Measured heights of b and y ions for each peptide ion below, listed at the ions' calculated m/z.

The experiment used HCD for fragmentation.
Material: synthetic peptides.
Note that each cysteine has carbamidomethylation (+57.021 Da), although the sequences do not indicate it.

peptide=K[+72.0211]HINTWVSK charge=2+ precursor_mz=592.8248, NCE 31
147.113	331	y1
234.145	881	y2
333.213	186	y3
333.682	22	b5++
338.182	999	b2
426.722	87	b6++
451.266	249	b3
492.767	429	y8++
519.293	70	y4
519.772	12	b8++
565.309	82	b4
620.340	93	y5
666.357	176	b5
734.383	270	y6
847.467	473	y7
852.436	223	b6
951.505	152	b7
984.526	89	y8
1038.537	31	b8

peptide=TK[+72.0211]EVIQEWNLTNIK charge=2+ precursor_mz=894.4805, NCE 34
147.113	168	y1
260.197	64	y2
302.171	833	b2
374.240	166	y3
431.214	999	b3
475.287	281	y4
530.282	258	b4
588.372	137	y5
643.366	21	b5
702.414	131	y6
888.494	131	y7
1017.536	132	y8
1145.595	126	y9
1258.679	116	y10
1357.747	38	y11
1486.790	49	y12

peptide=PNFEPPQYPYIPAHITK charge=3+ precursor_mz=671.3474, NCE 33
147.113	238	y1
212.103	213	b2
248.160	78	y2
333.700	47	y6++
359.171	138	b3
361.245	48	y3
488.214	337	b4
498.303	142	y4
520.300	178	y9++
569.341	31	y5
585.267	408	b5
666.393	999	y6
682.320	86	b6
762.914	91	y13++
779.477	212	y7
810.378	604	b7
826.399	45	b14++
942.541	125	y8
973.441	275	b8
1039.594	603	y9
1202.657	109	y10
1233.557	39	b10

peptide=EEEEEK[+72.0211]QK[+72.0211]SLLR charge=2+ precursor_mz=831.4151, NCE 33
175.119	421	y1
259.092	559	b2
288.203	345	y2
388.135	190	b3
401.287	228	y3
488.319	738	y4
508.809	65	y7++
517.178	43	b4
646.220	29	b5
688.435	779	y5
816.494	999	y6
846.336	29	b6
974.395	23	b7
1016.610	898	y7
1145.652	667	y8
1274.695	399	y9
1403.738	253	y10

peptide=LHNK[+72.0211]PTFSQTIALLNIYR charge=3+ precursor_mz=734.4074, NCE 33
175.119	425	y1
251.150	229	b2
565.309	643	y4
678.393	313	y5
791.477	413	y6
862.515	999	y7
910.478	230	b7
975.599	235	y8
1076.646	227	y9

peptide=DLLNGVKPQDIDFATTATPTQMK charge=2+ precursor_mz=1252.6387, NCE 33
147.113	173	y1
229.118	368	b2
278.153	93	y2
342.202	113	b3
406.212	84	y3
456.245	121	b4
507.260	110	y4
513.267	336	b5
604.312	999	y5
612.335	189	b6
654.843	95	b12++
705.360	260	y6
776.397	162	y7
877.445	126	y8
978.492	135	y9
1049.530	87	y10
1080.568	89	b10
1196.598	180	y11
1308.679	83	b12
1764.847	197	y16

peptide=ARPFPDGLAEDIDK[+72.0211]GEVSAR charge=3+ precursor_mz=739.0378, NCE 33
175.119	169	y1
228.146	110	b2
246.156	77	y2
333.188	284	y3
371.188	68	b7++
409.722	55	y7++
427.730	134	b8++
432.257	258	y4
463.248	71	b9++
467.235	24	y8++
472.267	134	b4
561.299	167	y5
585.283	28	b11++
618.321	999	y6
684.346	272	b6
741.368	409	b7
818.437	429	y7
854.452	340	b8
925.489	238	b9
933.464	837	y8
1046.548	157	y9
1054.532	130	b10
1161.575	238	y10
1169.559	624	b11
1282.643	61	b12
1290.617	136	y11
1361.654	103	y12
1397.670	178	b13

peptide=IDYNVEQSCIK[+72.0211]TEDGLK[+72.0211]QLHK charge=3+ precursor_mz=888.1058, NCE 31
147.113	658	y1
229.118	999	b2
284.172	644	y2
392.182	506	b3
397.256	192	y3
419.761	77	y6++
448.272	197	y7++
506.225	421	b4
525.314	339	y4
605.293	550	b5
711.832	119	b11++
725.430	603	y5
734.336	165	b6
826.877	92	b13++
895.536	641	y7
912.901	52	b15++
949.426	338	b8
964.991	236	y15++
1010.563	505	y8
1139.605	490	y9
1190.073	152	b19++
1240.653	832	y10
1275.113	57	y20++
1440.769	888	y11
1523.705	89	b12
1553.853	177	y12

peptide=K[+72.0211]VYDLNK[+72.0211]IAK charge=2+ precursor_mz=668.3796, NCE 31
147.113	717	y1
218.150	133	y2
300.192	593	b2
331.234	149	y3
346.187	73	b5++
503.266	40	b7++
531.350	39	y4
578.282	43	b4
645.393	75	y5
758.477	272	y6
805.409	38	b6
873.504	297	y7
1005.525	76	b7
1036.567	999	y8
1118.609	24	b8
1135.636	345	y9